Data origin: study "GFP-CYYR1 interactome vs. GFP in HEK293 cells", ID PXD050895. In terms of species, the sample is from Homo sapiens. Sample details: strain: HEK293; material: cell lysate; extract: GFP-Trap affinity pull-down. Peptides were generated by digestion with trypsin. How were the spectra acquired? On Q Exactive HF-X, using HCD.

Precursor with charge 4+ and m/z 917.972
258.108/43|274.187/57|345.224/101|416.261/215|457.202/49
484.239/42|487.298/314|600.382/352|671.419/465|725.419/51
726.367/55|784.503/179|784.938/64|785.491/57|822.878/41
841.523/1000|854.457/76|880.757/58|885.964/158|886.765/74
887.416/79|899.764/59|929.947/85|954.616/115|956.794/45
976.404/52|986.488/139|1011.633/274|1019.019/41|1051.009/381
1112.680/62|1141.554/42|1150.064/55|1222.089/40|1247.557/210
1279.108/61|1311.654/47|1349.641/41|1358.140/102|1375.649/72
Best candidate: M(ox)IEDAERDGTLKPGDTIIEPTSGNTGIGLALAAAVR
Est. probability: 99%
PTMs: oxidation on M1 | Elemental formula: C155H262N44O56S | Explained intensity: 85% | Bond coverage: 20 of 35 | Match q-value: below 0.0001 | Source protein: Cystathionine beta-synthase (CBS, P35520) | Organism: Homo sapiens | Neutral mass: 3667.859 Da | Order not fixed by the main ion series: M1-D8, G9-L11, P13-D15, T16-I17, P20-T21, S22-G23, V35-R36
Interpreted peaks:
* 274.187 = y2
* 345.224 = y3
* 416.261 = y4
* 457.202 = int PTSGN
* 484.239 = int PGDTI
* 487.298 = y5
* 600.382 = y6
* 671.419 = y7
* 784.503 = y8
* 784.938 = y17^2
* 822.878 = b15^2
* 841.523 = y9
* 929.947 = b17^2
* 954.616 = y10
* 976.404 = b8
* 986.488 = b18^2
* 1011.633 = y11
* 1051.009 = b19^2
* 1112.680 = y12
* 1141.554 = b21-17^2
* 1150.064 = b21^2
* 1222.089 = b23^2
* 1247.557 = b11
* 1279.108 = b24^2
* 1311.654 = b12-64
* 1349.641 = b26-17^2
* 1358.140 = b26^2
* 1375.649 = b12